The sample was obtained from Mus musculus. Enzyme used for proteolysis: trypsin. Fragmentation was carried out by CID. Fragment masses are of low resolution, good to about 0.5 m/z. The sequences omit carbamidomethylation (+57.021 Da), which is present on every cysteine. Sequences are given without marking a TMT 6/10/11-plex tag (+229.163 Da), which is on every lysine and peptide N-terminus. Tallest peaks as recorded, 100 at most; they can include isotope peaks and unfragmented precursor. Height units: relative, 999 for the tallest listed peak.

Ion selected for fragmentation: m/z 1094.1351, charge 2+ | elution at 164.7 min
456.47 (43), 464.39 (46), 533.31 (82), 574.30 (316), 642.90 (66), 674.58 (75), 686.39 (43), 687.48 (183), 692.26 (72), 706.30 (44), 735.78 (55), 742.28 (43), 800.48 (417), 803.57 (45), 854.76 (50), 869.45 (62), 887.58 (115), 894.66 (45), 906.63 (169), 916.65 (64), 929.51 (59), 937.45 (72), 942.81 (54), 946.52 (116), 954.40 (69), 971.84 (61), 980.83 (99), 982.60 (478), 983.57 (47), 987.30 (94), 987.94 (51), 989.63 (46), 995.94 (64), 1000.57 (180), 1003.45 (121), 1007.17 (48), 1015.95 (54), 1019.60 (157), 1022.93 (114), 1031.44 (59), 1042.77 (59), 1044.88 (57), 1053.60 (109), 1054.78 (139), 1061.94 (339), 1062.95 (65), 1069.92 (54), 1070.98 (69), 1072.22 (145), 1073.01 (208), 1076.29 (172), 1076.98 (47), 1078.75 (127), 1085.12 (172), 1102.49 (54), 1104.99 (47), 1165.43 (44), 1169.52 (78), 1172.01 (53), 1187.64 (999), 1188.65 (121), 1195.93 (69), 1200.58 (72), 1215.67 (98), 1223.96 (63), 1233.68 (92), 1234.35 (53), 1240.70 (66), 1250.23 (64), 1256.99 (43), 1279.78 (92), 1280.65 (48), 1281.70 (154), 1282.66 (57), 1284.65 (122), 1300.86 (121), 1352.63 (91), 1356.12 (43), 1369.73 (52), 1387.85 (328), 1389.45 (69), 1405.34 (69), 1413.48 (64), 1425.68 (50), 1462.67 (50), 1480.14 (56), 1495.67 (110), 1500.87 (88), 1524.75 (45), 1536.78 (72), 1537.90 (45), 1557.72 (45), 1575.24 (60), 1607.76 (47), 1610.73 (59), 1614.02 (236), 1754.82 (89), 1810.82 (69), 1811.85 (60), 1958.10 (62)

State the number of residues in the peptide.
It has 17 residues.

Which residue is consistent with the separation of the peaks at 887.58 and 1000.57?
Observed difference: 112.99. Matching residue: leucine or isoleucine (L/I). Residue mass: 113.08.

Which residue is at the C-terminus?
Lysine, symbol K.

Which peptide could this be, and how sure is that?
SAADLLSLPSTVEGLQK [very strong]

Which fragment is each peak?
- 574.30: b4
- 674.58: y4
- 687.48: b5
- 800.48: b6
- 803.57: y5
- 869.45: b7-H2O
- 887.58: b7
- 982.60: b8-H2O
- 983.57: b8-H2O isotope
- 1000.57: b8
- 1003.45: y7
- 1085.12: precursor-H2O^2
- 1187.64: y9
- 1188.65: y9 isotope
- 1300.86: y10
- 1369.73: y11-H2O
- 1387.85: y11
- 1500.87: y12
- 1614.02: y13

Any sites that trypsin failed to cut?
It has none.

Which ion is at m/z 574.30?
m/z: 574.30 | Ion: b4 | Description: the first 4 residues (SAAD), charge 1+

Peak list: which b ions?
b4, b5, b6, b7 and b8.